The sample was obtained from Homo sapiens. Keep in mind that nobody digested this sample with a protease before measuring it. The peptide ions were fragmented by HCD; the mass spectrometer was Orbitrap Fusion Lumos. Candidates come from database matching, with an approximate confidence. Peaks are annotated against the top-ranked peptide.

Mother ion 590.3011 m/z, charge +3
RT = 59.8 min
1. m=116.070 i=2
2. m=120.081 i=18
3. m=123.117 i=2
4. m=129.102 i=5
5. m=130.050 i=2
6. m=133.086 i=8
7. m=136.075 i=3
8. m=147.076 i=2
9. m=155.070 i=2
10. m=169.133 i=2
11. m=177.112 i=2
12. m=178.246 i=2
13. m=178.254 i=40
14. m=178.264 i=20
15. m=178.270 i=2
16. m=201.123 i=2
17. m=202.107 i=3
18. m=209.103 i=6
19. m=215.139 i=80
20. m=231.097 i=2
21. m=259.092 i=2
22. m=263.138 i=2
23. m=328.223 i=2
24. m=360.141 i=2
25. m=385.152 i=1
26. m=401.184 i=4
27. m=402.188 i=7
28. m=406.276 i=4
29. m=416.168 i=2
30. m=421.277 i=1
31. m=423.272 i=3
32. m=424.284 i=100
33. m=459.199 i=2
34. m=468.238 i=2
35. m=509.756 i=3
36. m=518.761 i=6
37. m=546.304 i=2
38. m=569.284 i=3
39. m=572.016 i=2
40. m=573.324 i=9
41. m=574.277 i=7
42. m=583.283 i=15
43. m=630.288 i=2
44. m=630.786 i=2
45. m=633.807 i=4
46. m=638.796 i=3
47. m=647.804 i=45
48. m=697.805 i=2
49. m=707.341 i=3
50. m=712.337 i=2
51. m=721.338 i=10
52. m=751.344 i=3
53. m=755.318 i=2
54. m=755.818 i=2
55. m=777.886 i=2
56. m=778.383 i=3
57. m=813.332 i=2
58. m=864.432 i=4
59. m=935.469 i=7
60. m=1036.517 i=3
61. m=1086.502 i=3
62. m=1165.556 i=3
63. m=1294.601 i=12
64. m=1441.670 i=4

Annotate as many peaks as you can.
y2 +PV 215.14
y3 +L 328.22
b2 +AH 209.10
b7 751.34
b8 +L 864.43
b9 +A 935.47
b9²⁺ 468.24
b10 +T 1036.52
b10²⁺ 518.76
b11 +E 1165.56
b11²⁺ 583.28
b12 +E 1294.60
b12²⁺ 647.80
b13 +F 1441.67
b13²⁺ 721.34
b14²⁺ +L 777.89
b10-H2O²⁺ 509.76
b11-H2O²⁺ 574.28
b12-H2O²⁺ 638.80
b13-H2O²⁺ 712.34
int. TE 231.10
int. EE 259.09
int. TEE 360.14
immonium F 120.08
b14²⁺ M+1 778.38

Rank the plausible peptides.
#1 AHGERAELATEEFLPV - 99%